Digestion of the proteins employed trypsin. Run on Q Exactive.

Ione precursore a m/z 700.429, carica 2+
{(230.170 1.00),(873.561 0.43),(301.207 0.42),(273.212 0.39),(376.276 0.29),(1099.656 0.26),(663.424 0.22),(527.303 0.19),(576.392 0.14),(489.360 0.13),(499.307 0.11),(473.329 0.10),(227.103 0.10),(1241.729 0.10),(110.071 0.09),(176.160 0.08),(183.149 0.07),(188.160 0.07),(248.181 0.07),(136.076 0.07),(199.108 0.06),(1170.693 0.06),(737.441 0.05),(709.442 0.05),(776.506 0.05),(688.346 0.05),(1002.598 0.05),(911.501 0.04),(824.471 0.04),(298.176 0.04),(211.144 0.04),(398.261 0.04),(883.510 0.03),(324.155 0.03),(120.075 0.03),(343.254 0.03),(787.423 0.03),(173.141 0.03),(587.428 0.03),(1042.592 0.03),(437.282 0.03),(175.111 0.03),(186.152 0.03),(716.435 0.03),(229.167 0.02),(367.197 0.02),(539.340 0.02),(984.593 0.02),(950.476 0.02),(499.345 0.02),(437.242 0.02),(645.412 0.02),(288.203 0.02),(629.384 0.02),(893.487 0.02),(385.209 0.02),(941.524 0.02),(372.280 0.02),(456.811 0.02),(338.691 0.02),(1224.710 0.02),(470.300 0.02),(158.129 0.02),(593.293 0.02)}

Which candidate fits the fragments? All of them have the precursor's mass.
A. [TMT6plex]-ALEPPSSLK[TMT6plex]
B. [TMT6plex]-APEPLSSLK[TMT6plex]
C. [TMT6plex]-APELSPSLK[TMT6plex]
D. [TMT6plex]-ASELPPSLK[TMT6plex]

The answer is B.

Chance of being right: 99%
Annotation: {"376.276": "y(1)", "489.360": "y(2)", "576.392": "y(3)", "663.424": "y(4)", "776.506": "y(5)", "873.561": "y(6)", "437.282": "y(6)++", "1002.598": "y(7)", "1099.656": "y(8)", "301.207": "b(1)", "398.261": "b(2)", "527.303": "b(3)", "737.441": "b(5)", "824.471": "b(6)", "911.501": "b(7)", "645.412": "y(4)-H2O", "984.593": "y(7)-H2O", "893.487": "b(7)-H2O", "273.212": "a(1)", "499.307": "a(3)", "709.442": "a(5)", "883.510": "a(7)", "183.149": "PL-CO internal", "199.108": "PE-CO internal", "211.144": "PL internal", "227.103": "PE internal", "298.176": "PLS internal", "324.155": "PEP internal", "385.209": "PLSS internal", "437.242": "PEPL internal", "230.170": "cleaved tag"}